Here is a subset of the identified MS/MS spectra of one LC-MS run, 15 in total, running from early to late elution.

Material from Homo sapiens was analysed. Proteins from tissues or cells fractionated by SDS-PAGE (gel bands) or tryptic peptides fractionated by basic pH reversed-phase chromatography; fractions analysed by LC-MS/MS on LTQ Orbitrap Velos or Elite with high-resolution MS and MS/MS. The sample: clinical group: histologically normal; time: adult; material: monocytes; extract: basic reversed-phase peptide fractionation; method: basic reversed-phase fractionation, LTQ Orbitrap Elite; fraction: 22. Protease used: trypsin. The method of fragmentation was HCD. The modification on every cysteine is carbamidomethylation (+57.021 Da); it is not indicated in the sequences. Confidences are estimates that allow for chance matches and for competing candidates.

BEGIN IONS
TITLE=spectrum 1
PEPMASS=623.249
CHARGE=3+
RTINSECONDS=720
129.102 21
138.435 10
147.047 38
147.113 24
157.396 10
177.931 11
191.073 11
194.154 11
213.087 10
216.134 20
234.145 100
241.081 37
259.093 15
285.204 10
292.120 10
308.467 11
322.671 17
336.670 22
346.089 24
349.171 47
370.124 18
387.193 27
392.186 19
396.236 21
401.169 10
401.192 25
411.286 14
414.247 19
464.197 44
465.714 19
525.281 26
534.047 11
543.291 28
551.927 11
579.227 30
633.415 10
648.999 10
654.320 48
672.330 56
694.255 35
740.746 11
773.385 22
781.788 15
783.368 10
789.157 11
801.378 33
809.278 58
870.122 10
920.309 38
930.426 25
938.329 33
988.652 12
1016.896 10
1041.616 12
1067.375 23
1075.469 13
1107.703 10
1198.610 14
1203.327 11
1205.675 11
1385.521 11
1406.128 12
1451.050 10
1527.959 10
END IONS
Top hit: RKEEEEEEDDDDDSK [0.99]
Calculated monoisotopic mass: 1866.7239 Da
Observed mass: 1866.725 Da
Interpreted peaks:
129.102: y1-H2O
147.113: y1
216.134: y2-H2O
234.145: y2
241.081: internal EE-H2O
259.093: internal EE
285.204: b2
336.670: b5(2+)
346.089: internal DDD
349.171: y3
392.186: b6-H2O(2+)
396.236: b3-H2O
401.192: b6(2+)
414.247: b3
464.197: y4
465.714: b7(2+)
525.281: b4-H2O
543.291: b4
579.227: y5
654.320: b5-H2O
672.330: b5
694.255: y6
773.385: a6
783.368: b6-H2O
801.378: b6
809.278: y7
920.309: y8-H2O
930.426: b7
938.329: y8
1067.375: y9

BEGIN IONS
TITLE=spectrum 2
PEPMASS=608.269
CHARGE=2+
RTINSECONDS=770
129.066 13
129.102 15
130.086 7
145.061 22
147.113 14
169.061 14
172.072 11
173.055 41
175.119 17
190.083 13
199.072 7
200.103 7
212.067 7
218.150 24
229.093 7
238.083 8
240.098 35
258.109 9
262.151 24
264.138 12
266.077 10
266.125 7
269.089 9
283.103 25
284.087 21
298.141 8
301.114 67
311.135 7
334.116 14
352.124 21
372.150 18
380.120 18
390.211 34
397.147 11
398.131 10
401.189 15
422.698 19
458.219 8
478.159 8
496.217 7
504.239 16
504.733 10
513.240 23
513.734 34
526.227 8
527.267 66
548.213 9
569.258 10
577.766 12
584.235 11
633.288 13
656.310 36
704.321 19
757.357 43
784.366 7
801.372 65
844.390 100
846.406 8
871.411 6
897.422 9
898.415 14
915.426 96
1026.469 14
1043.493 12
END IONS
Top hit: [Carbamyl]-EQASTEHQSR [0.99]
Calculated monoisotopic mass: 1214.5276 Da
Observed mass: 1214.523 Da
Interpreted peaks:
145.061: a1
173.055: b1
175.119: y1
200.103: internal QA
262.151: y2
266.125: internal HQ
283.103: b2-H2O
284.087: b2-NH3
301.114: b2
372.150: b3
390.211: y3
422.698: y7(2+)
458.219: y8(2+)
496.217: internal TEHQ
513.240: y9-H2O(2+)
513.734: y9-NH3(2+)
527.267: y4
656.310: y5
757.357: y6
844.390: y7
897.422: y8-H2O
915.426: y8
1043.493: y9

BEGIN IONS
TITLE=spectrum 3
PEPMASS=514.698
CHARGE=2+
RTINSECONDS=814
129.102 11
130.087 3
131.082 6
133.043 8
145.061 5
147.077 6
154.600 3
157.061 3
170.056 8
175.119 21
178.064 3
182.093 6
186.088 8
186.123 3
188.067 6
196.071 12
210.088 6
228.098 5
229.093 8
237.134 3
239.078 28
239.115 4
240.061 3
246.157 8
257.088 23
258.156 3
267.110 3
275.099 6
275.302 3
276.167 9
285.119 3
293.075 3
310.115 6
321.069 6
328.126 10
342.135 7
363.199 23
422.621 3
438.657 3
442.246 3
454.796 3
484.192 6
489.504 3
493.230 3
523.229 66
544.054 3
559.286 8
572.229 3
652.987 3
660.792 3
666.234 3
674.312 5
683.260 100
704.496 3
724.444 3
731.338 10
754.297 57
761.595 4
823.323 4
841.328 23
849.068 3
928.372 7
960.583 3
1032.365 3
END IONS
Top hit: [Carbamyl]-GSSACCSTR [0.99]
Calculated monoisotopic mass: 1027.3811 Da
Observed mass: 1027.381 Da
Interpreted peaks:
133.043: immonium C(cam)
170.056: b2-H2O
175.119: y1
188.067: b2
257.088: b3-H2O
258.156: y2-H2O
275.099: b3
276.167: y2
293.075: internal CC-CO
321.069: internal CC
328.126: b4-H2O
342.135: y5(2+)
363.199: y3
523.229: y4
666.234: y5-NH3
683.260: y5
754.297: y6
823.323: y7-H2O
841.328: y7

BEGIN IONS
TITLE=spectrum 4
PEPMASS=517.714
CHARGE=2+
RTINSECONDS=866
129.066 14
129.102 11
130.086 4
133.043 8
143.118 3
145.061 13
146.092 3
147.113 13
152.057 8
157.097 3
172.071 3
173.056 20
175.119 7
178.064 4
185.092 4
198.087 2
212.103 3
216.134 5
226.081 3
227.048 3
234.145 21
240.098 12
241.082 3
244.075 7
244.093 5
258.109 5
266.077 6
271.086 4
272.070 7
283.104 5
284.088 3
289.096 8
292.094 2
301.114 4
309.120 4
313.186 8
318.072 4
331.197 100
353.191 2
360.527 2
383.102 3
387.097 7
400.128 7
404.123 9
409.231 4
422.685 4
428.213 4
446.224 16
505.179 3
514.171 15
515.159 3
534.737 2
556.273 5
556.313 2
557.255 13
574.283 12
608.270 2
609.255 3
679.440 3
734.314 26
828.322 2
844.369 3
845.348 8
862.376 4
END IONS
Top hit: [Carbamyl]-EQCQDPSK [0.99]
Calculated monoisotopic mass: 1033.4135 Da
Observed mass: 1033.413 Da
Interpreted peaks:
129.102: y1-H2O
130.086: y1-NH3
133.043: immonium C(cam)
145.061: a1
147.113: y1
157.097: internal PS-CO
173.056: b1
185.092: internal PS
216.134: y2-H2O
234.145: y2
244.093: internal QD
283.104: b2-H2O
284.088: b2-NH3
289.096: internal QC
301.114: b2
313.186: y3-H2O
331.197: y3
404.123: internal CQD
422.685: y7-H2O(2+)
428.213: y4-H2O
446.224: y4
556.273: y5-H2O
557.255: y5-NH3
574.283: y5
734.314: y6
844.369: y7-H2O
845.348: y7-NH3
862.376: y7

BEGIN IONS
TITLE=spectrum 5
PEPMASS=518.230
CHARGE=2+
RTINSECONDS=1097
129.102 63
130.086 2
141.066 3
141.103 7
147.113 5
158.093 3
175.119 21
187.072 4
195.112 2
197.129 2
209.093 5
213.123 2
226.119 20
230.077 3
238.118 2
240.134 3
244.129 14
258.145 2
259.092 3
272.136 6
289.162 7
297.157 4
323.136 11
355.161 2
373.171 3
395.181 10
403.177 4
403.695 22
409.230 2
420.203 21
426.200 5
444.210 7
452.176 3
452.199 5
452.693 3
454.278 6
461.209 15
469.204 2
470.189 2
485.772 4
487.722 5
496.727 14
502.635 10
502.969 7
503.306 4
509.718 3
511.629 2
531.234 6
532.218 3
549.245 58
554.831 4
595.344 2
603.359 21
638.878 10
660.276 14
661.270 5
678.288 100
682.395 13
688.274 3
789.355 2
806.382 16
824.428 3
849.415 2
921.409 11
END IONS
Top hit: [Carbamyl]-ADKEEMNR [0.99]
Calculated monoisotopic mass: 1034.4451 Da
Observed mass: 1034.445 Da
Interpreted peaks:
158.093: y1-NH3
175.119: y1
230.077: b2
240.134: internal KE-H2O
244.129: internal DK
258.145: internal KE
259.092: internal EE
272.136: y2-NH3
289.162: y2
355.161: internal DKE-H2O
373.171: internal DKE
395.181: y6-NH3(2+)
403.177: y3-NH3
403.695: y6(2+)
420.203: y3
452.199: y7-H2O(2+)
452.693: y7-NH3(2+)
461.209: y7(2+)
469.204: b4-H2O
470.189: b4-NH3
509.718: prec-NH3(2+)
531.234: y4-H2O
532.218: y4-NH3
549.245: y4
660.276: y5-H2O
678.288: y5
789.355: y6-NH3
806.382: y6
921.409: y7

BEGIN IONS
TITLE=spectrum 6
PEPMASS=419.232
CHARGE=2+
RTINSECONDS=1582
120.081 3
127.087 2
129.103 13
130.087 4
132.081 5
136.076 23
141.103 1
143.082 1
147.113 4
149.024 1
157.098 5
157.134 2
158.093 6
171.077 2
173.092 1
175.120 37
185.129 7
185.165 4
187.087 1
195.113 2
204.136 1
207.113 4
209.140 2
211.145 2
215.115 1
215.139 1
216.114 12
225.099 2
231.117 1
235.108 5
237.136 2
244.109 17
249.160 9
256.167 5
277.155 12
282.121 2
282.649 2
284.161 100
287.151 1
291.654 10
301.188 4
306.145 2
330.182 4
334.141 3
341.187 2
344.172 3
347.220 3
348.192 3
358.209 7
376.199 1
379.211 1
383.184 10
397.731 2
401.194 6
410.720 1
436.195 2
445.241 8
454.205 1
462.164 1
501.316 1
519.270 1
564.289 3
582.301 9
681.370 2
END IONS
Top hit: [Carbamyl]-LVHSGPGK [0.99]
Calculated monoisotopic mass: 836.4505 Da
Observed mass: 836.449 Da
Interpreted peaks:
129.103: a1
130.087: y1-NH3
147.113: y1
157.098: b1
204.136: y2
209.140: internal VH-CO
225.099: internal HS
237.136: internal VH
256.167: b2
282.121: internal HSG
282.649: y6-H2O(2+)
284.161: y3-NH3
291.654: y6(2+)
301.188: y3
341.187: y7(2+)
358.209: y4
410.720: prec-NH3(2+)
445.241: y5
519.270: b5-H2O
564.289: y6-H2O
582.301: y6
681.370: y7

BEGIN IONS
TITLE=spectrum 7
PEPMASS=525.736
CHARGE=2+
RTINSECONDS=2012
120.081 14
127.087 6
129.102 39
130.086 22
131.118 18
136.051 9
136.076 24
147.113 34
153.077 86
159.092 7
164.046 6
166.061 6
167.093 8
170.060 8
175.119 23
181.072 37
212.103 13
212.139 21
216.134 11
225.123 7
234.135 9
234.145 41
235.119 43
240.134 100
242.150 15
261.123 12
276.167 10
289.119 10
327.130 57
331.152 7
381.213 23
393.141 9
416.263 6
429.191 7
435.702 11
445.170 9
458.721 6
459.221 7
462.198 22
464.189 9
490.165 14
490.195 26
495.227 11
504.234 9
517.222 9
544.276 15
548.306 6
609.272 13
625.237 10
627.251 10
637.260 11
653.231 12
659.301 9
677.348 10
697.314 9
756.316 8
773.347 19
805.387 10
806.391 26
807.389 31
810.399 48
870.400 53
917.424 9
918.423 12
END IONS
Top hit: [Carbamyl]-HPNDYFSK [0.99]
Calculated monoisotopic mass: 1049.4567 Da
Observed mass: 1049.457 Da
Interpreted peaks:
120.081: immonium F
129.102: y1-H2O
130.086: y1-NH3
136.076: immonium Y
147.113: y1
153.077: a1
181.072: b1
216.134: y2-H2O
234.145: y2
327.130: internal PND
381.213: y3
393.141: internal NDY
435.702: y7(2+)
490.165: b4-NH3
490.195: internal PNDY
517.222: prec-NH3(2+)
544.276: y4
637.260: internal PNDYF
653.231: b5-NH3
659.301: y5
756.316: y6-NH3
773.347: y6
870.400: y7

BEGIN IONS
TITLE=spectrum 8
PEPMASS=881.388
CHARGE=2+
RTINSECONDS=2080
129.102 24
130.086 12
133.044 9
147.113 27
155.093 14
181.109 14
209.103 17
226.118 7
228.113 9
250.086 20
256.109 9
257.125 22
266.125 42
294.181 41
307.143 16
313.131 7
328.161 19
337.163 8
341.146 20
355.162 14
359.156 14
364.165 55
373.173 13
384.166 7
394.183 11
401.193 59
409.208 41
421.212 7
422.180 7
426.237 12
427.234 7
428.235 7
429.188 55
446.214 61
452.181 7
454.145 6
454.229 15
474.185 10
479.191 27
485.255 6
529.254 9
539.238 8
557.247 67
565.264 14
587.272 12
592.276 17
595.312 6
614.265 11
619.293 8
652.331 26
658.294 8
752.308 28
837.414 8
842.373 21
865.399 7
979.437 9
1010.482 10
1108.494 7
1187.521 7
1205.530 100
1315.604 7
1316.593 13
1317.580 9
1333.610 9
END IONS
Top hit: YGAHQPENLCLDGCK [0.99]
Calculated monoisotopic mass: 1760.7610 Da
Observed mass: 1760.761 Da
Interpreted peaks:
129.102: y1-H2O
130.086: y1-NH3
133.044: immonium C(cam)
147.113: y1
266.125: internal GAH
307.143: y2
337.163: internal AHQ
341.146: internal PEN
355.162: internal QPE
364.165: y3
394.183: internal GAHQ
401.193: a4
429.188: b4
454.229: internal PENL
479.191: y4
529.254: a5
539.238: b5-H2O
557.247: b5
592.276: y5
614.265: internal PENLC
658.294: y11-H2O(2+)
752.308: y6
865.399: y7
979.437: y8
1010.482: b9
1187.521: y10-H2O
1205.530: y10

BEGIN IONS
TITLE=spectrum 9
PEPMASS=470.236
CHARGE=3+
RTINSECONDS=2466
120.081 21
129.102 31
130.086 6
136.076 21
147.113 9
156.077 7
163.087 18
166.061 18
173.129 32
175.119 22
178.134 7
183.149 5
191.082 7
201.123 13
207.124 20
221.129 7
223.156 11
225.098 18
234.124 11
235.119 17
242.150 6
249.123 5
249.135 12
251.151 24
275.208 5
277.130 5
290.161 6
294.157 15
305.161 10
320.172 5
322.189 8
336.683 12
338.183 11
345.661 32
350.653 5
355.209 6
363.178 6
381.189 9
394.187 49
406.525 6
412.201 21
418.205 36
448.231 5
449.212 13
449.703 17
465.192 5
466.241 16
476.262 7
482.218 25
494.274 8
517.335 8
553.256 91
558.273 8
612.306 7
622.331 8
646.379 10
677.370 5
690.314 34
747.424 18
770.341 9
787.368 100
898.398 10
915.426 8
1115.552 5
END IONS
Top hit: [Carbamyl]-LHSLQPHACFR [0.99]
Calculated monoisotopic mass: 1407.6830 Da
Observed mass: 1407.686 Da
Interpreted peaks:
120.081: immonium F
129.102: a1
173.129: internal SL-CO
175.119: y1
201.123: internal SL
207.124: internal PH-CO
225.098: internal HS
235.119: internal PH
242.150: internal LQ
277.130: y4(2+)
294.157: b2
305.161: y2-NH3
320.172: internal HSL-H2O
322.189: y2
338.183: internal HSL
345.661: y5(2+)
363.178: b3-H2O
381.189: b3
394.187: y6(2+)
418.205: y10(3+)
449.703: y7-NH3(2+)
465.192: y3-NH3
466.241: internal HSLQ
476.262: b4-H2O
482.218: y3
494.274: b4
553.256: y4
558.273: y9(2+)
622.331: b5
690.314: y5
770.341: y6-NH3
787.368: y6
898.398: y7-NH3
915.426: y7
1115.552: y9

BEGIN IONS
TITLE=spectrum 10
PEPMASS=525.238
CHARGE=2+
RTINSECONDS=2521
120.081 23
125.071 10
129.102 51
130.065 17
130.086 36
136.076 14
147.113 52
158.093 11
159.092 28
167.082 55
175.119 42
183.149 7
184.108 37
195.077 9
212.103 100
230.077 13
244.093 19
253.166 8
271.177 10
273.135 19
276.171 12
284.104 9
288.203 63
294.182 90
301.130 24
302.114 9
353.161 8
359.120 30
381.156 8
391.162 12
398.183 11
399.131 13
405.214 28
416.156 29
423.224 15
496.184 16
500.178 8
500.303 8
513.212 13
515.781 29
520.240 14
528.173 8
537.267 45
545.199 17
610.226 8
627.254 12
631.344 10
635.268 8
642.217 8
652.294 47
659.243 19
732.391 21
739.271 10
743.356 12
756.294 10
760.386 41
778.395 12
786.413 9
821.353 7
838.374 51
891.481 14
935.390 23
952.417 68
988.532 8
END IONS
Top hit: PNWDNEFK [0.85]
Calculated monoisotopic mass: 1048.4614 Da
Observed mass: 1048.461 Da
Interpreted peaks:
120.081: immonium F
129.102: y1-H2O
130.086: y1-NH3
147.113: y1
159.092: immonium W
184.108: a2
195.077: b2-NH3
212.103: b2
230.077: internal DN
244.093: internal NE
273.135: internal NW-CO
276.171: y2-H2O
294.182: y2
301.130: internal NW
302.114: internal WD
359.120: internal DNE
381.156: b3-NH3
391.162: internal NEF
398.183: b3
405.214: y3-H2O
416.156: internal NWD
423.224: y3
496.184: b4-NH3
513.212: b4
520.240: y4-NH3
537.267: y4
545.199: internal WDNE
610.226: b5-NH3
627.254: b5
635.268: y5-NH3
652.294: y5
739.271: b6-NH3
756.294: b6
821.353: y6-NH3
838.374: y6
935.390: y7-NH3
952.417: y7

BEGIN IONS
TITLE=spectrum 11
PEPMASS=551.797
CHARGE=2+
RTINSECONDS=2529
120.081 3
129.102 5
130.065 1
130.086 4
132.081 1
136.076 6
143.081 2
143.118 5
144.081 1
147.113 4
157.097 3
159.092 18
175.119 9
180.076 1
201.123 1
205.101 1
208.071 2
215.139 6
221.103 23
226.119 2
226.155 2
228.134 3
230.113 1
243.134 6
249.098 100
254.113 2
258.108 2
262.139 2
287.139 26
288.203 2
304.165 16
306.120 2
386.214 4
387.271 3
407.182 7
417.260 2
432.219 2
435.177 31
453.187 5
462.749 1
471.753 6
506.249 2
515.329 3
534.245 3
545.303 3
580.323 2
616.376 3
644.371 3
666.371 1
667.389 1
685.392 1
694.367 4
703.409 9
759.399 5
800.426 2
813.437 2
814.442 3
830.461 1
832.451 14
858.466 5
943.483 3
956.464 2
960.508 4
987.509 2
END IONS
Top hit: [Carbamyl]-VQESTQVLR [0.99]
Calculated monoisotopic mass: 1101.5778 Da
Observed mass: 1101.579 Da
Interpreted peaks:
143.081: b1
175.119: y1
254.113: b2-NH3
288.203: y2
387.271: y3
471.753: y8-H2O(2+)
515.329: y4
616.376: y5
685.392: y6-H2O
703.409: y6
814.442: y7-H2O
832.451: y7
943.483: y8-NH3
960.508: y8

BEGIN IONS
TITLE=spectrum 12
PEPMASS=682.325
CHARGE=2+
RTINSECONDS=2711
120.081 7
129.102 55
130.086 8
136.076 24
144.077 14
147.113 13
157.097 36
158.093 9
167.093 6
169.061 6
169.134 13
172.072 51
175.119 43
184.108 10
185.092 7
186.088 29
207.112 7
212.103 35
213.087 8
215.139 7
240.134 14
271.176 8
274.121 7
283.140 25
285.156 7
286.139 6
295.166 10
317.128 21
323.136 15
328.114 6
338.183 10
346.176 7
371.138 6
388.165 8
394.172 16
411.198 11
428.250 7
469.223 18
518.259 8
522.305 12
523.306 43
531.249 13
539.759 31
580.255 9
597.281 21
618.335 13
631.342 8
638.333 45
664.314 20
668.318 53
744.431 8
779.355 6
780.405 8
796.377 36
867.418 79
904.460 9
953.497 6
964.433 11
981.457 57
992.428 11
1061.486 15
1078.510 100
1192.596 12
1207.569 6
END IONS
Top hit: [Carbamyl]-LEPNAQAQMYR [0.99]
Calculated monoisotopic mass: 1362.6350 Da
Observed mass: 1362.635 Da
Interpreted peaks:
129.102: a1
136.076: immonium Y
157.097: b1
158.093: y1-NH3
175.119: y1
184.108: internal PN-CO
186.088: internal NA
212.103: internal PN
283.140: internal PNA
286.139: b2
338.183: y2
411.198: internal PNAQ
469.223: y3
531.249: y9-NH3(2+)
539.759: y9(2+)
580.255: y4-NH3
597.281: y4
668.318: y5
779.355: y6-NH3
796.377: y6
867.418: y7
964.433: y8-NH3
981.457: y8
1061.486: y9-NH3
1078.510: y9

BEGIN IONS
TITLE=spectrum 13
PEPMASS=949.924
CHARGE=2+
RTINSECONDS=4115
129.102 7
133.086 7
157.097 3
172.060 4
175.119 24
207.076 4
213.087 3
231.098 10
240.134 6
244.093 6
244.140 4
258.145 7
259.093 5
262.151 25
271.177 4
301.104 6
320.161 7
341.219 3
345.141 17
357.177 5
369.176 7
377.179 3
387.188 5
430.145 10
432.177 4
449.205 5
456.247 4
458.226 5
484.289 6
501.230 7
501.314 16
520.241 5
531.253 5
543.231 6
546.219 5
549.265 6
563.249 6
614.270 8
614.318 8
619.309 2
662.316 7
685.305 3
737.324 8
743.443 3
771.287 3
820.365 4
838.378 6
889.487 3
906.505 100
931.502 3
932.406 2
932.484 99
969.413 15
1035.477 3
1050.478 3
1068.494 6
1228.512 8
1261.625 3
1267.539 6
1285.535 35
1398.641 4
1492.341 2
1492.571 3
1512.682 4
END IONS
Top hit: [Carbamyl]-ITENIGCVMTGMTADSR [0.99]
Calculated monoisotopic mass: 1897.8332 Da
Observed mass: 1897.833 Da
Interpreted peaks:
129.102: a1
157.097: b1
175.119: y1
240.134: b2-H2O
244.140: y2-H2O
258.145: b2
262.151: y2
345.141: internal TEN
357.177: internal ENI
369.176: b3-H2O
377.179: y3
387.188: b3
458.226: internal TENI
501.230: b4
531.253: y5-H2O
549.265: y5
614.318: b5
737.324: y7
820.365: y8-H2O
838.378: y8
969.413: y9
1050.478: y10-H2O
1068.494: y10
1228.512: y11
1267.539: y12-H2O
1285.535: y12

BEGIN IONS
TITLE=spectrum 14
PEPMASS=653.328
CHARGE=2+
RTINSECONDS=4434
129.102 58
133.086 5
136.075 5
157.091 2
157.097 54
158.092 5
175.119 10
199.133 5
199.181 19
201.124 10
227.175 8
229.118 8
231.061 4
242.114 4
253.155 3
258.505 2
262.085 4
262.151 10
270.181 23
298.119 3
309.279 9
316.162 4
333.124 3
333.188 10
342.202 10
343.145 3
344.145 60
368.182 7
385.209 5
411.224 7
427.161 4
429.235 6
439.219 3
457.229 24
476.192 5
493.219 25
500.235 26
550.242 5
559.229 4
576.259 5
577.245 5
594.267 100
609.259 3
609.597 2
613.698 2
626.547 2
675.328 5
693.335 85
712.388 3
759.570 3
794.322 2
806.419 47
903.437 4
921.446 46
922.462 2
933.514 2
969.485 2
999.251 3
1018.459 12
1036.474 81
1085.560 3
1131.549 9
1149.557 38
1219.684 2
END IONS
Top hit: [Carbamyl]-LLDDLVTCASR [0.99]
Calculated monoisotopic mass: 1304.6395 Da
Observed mass: 1304.641 Da
Interpreted peaks:
129.102: a1
157.097: b1
158.092: y1-NH3
175.119: y1
201.124: internal VT
229.118: internal LD
231.061: internal DD
262.085: internal TC
262.151: y2
270.181: b2
316.162: y3-NH3
333.124: internal TCA
333.188: y3
344.145: internal LDD
385.209: b3
429.235: internal DLVT
457.229: internal LDDL
476.192: y4-NH3
493.219: y4
500.235: b4
576.259: y5-H2O
577.245: y5-NH3
594.267: y5
675.328: y6-H2O
693.335: y6
712.388: b6
806.419: y7
903.437: y8-H2O
921.446: y8
1018.459: y9-H2O
1036.474: y9
1149.557: y10

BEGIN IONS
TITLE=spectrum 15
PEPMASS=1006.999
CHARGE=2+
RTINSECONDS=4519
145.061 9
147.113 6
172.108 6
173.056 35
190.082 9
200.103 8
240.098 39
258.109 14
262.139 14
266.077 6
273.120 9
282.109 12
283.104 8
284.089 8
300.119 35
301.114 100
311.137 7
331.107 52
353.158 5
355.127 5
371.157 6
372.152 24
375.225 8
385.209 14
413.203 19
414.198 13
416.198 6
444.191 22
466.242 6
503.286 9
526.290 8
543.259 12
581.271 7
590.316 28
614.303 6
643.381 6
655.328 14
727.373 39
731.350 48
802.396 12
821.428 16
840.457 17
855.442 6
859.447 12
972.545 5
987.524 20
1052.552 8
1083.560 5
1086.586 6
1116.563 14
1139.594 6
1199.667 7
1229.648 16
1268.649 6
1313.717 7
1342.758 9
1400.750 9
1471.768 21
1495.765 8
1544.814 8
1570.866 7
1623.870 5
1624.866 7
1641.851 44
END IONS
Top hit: [Carbamyl]-EQAPSDLLEFLHSQIDK [0.99]
Calculated monoisotopic mass: 2011.9851 Da
Observed mass: 2011.983 Da
Interpreted peaks:
145.061: a1
147.113: y1
172.108: internal QA-CO
173.056: b1
200.103: internal QA
262.139: y2
273.120: a2
282.109: internal PSD-H2O
283.104: b2-H2O
284.089: b2-NH3
300.119: internal PSD
301.114: b2
353.158: internal HSQ
355.127: b3-NH3
371.157: internal APSD
372.152: b3
375.225: y3
413.203: internal PSDL
466.242: internal LHSQ
503.286: y4
526.290: internal PSDLL
590.316: y5
655.328: internal PSDLLE
727.373: y6
821.428: y14(2+)
840.457: y7
987.524: y8
1116.563: y9
1229.648: y10
1544.814: y13
1641.851: y14